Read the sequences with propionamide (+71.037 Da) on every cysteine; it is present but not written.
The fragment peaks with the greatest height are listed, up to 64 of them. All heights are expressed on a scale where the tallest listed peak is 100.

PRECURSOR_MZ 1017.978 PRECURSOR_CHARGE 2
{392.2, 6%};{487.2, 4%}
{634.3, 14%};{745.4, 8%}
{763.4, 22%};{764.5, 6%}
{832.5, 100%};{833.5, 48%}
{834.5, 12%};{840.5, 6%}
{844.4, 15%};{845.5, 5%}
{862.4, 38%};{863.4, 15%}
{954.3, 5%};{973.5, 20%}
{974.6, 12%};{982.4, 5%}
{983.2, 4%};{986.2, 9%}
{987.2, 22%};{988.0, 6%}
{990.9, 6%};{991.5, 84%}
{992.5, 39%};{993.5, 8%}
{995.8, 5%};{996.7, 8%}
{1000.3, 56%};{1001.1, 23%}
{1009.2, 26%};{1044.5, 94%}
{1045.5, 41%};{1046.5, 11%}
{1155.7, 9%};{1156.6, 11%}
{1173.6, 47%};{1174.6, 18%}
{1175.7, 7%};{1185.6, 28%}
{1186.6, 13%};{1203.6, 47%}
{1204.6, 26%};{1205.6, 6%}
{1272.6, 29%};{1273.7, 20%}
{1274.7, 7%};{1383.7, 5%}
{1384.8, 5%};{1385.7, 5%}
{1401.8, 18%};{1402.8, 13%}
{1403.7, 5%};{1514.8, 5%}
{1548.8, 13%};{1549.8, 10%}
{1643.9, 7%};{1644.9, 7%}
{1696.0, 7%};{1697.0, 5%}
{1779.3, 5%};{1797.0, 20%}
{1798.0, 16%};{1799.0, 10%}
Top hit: HTTFFEVEPDPTLECAK
Confidence in the match: 99%
Close rivals: -
Mods: only the fixed ones | Elemental formula: C91H135N21O30S | Explained intensity: 78% | Bond coverage: 9 of 16 | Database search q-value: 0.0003 | Precursor neutral mass: 2033.941 Da
Interpreted peaks: 392.2 y3, 487.2 b4, 634.3 y5 or b5, 745.4 b6-H2O, 763.4 b6, 764.5 b6 M+1, 832.5 y7, 833.5 y7 M+1, 844.4 b7-H2O, 862.4 b7, 863.4 b7 M+1, 973.5 b8-H2O, 974.6 b8-H2O M+1, 991.5 b8, 992.5 b8 M+1, 1009.2 parent-H2O++, 1044.5 y9, 1045.5 y9 M+1, 1156.6 y10-NH3, 1173.6 y10, 1174.6 y10 M+1, 1185.6 b10-H2O, 1186.6 b10-H2O M+1, 1203.6 b10, 1204.6 b10 M+1, 1272.6 y11, 1273.7 y11 M+1, 1401.8 y12 or b12, 1514.8 b13, 1548.8 y13, 1549.8 y13 M+1, 1643.9 b14, 1644.9 b14 M+1, 1696.0 y14, 1697.0 y14 M+1, 1797.0 y15, 1798.0 y15 M+1

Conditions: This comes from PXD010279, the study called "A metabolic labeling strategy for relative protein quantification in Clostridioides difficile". Derived from Clostridioides difficile 630. The sample: strain: 630Δerm; material: cells; extract: cytosolic protein fraction; medium: brain heart infusion (BHI) complex medium; time: late exponential phase; internal standard: 15N-labelled cells grown on 15N-CDCM. Digest: trypsin. Measured on LTQ Orbitrap Velos (CID). Fragment m/z values are accurate only to about 0.5.